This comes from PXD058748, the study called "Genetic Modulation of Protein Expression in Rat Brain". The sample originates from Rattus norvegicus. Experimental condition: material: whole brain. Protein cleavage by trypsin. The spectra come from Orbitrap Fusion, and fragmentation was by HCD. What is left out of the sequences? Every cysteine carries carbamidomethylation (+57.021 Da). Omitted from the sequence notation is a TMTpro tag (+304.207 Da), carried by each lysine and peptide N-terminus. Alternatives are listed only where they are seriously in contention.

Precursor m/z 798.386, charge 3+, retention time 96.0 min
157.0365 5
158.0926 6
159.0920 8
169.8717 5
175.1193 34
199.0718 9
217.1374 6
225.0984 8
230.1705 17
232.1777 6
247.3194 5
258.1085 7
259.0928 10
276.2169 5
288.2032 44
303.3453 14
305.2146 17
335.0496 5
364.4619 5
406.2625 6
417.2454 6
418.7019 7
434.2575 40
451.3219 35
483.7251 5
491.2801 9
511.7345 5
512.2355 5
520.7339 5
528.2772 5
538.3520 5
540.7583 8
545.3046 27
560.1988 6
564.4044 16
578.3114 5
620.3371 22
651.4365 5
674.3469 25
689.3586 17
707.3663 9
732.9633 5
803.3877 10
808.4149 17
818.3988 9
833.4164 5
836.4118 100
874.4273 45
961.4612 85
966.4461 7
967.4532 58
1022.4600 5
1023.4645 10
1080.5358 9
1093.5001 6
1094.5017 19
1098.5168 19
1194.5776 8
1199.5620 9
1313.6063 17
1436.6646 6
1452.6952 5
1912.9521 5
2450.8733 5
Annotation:
mz,ion
158.0926,y1-NH3
159.0920,W immonium
175.1193,y1
225.0984,int HS
258.1085,int EQ
259.0928,int EE
288.2032,y2
305.2146,intact tag
406.2625,a1
417.2454,y3
434.2575,b1
528.2772,y4-NH3
540.7583,y9-H2O(2+)
545.3046,y4
620.3371,b2
674.3469,y5
689.3586,b3-H2O
707.3663,b3
803.3877,y6
808.4149,a4
818.3988,b4-H2O
836.4118,b4
874.4273,y7
961.4612,y8
967.4532,b5
1080.5358,b6
1098.5168,y9
1194.5776,b7
1199.5620,y10
1313.6063,y11
Candidate: EWSEMINTHSAEEQEIR
ID confidence: 0.99
Mods: only the fixed ones | Formula: C95[13C]7H158N26[15N]2O36S | Calculated monoisotopic mass: 2392.1290 Da | Intensity explained: 72% | Protein match: 1-phosphatidylinositol 4,5-bisphosphate phosphodiesterase beta-4 (Plcb4, Q9QW07) | Position in protein: 1023-1039 | Protein's organism: Rattus norvegicus | Neutral mass: 2392.136 Da | Residues whose order the peaks leave open: none